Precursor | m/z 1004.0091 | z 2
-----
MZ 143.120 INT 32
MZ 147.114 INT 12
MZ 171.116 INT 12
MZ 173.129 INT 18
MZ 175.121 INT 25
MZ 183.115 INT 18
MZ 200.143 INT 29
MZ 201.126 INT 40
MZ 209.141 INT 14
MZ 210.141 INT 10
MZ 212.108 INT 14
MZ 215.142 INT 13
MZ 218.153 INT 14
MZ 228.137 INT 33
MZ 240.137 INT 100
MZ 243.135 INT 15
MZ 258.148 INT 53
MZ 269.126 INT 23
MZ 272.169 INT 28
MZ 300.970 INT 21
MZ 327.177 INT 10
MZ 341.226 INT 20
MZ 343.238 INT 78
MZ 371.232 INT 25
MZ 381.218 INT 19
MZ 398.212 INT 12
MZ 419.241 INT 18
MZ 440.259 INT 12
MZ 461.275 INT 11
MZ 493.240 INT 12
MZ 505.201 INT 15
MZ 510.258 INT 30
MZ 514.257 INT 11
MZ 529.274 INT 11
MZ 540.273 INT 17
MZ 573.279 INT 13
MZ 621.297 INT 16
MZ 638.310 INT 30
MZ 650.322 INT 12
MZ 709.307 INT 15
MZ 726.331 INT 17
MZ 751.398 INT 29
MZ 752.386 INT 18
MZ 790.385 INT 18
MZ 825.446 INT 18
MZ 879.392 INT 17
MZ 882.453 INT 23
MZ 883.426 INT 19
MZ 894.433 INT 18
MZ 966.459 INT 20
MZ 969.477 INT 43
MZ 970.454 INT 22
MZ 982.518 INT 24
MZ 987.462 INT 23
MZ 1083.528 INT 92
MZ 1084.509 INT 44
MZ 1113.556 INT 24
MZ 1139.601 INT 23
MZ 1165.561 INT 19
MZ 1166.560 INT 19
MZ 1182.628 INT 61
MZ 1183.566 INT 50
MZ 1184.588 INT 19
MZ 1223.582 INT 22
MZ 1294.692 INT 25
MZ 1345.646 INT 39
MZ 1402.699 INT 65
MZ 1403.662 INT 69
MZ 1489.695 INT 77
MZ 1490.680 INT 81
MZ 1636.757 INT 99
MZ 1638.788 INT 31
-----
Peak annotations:
147.114  y1 +K
218.153  y2 +A
381.218  y3 +Y
510.258  y4 +E
638.310  y5 +Q
751.398  y6 +L
882.453  y7 +M
969.477  y8 +S
1083.528  y9 +N
1345.646  y11 +YV
1402.699  y12 +G
1489.695  y13 +S
1636.757  y14 +F
201.126  b2 +VT
258.148  b3 +G
371.232  b4 +I
200.143  y2-H2O
493.240  y4-NH3
621.297  y5-NH3
1165.561  y10-NH3
183.115  b2-H2O
240.137  b3-H2O
173.129  a2
343.238  a4
1166.560  y10-NH3 isotope
Peptide candidates: {"VTGIFSGYVNSMLQEYAK": "high"}
Chemical formula: C91H139N21O28S
Calculated monoisotopic mass: 2005.9819 Da
Precursor mass error: +10.8 ppm
Intensity explained: 48%
Bond coverage: 15 of 17
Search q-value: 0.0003
Taxon: Homo sapiens
Specificity: one end was not made by the enzyme

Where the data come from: Source species: Homo sapiens. Conditions of this sample: strain: HK-2; material: cells. Digestion of the proteins employed trypsin. MS2 spectra: HCD, acquired on Q Exactive.